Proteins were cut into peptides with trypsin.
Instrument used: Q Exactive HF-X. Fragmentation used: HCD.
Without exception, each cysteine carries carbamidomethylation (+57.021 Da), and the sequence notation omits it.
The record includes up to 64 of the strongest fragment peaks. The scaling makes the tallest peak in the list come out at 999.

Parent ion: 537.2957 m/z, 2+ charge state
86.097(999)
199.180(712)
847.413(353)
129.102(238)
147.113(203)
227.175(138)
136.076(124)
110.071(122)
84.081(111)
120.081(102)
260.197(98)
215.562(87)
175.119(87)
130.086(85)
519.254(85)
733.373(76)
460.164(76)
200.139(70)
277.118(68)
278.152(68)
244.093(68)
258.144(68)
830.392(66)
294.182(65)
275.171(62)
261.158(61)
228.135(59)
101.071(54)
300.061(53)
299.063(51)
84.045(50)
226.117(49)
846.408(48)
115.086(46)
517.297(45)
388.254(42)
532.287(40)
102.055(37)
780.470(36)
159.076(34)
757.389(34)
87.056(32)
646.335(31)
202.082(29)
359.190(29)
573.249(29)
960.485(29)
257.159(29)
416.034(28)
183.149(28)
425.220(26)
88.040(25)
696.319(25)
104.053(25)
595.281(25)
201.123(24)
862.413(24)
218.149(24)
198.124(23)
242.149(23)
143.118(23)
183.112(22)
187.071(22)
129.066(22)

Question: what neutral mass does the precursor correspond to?
Evaluating 2 × (m/z − 1.00728) gives 1072.577 Da.

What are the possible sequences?
LINSEEIQK (99%)

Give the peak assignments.
* 84.045 = Imm-E-H2O
* 84.081 = Imm-K-NH3
* 86.097 = Imm-L/I
* 87.056 = Imm-N
* 101.071 = Imm-Q
* 102.055 = Imm-E
* 129.102 = y1-H2O
* 130.086 = y1-NH3
* 147.113 = y1
* 199.180 = a2
* 200.139 = int. IN-CO
* 202.082 = int. NS
* 227.175 = b2
* 228.135 = int. IN
* 242.149 = int. IQ
* 257.159 = y2-H2O
* 258.144 = y2-NH3
* 275.171 = y2
* 388.254 = y3
* 460.164 = int. NSEE
* 517.297 = y4
* 646.335 = y5
* 733.373 = y6
* 830.392 = y7-NH3
* 847.413 = y7

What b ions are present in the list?
b2.

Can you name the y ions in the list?
y1, y2, y3, y4, y5, y6 and y7.

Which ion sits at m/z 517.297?
Assignment for m/z 517.297: y4, i.e. the last 4 residues (EIQK), charge 1+.

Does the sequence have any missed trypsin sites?
None were missed.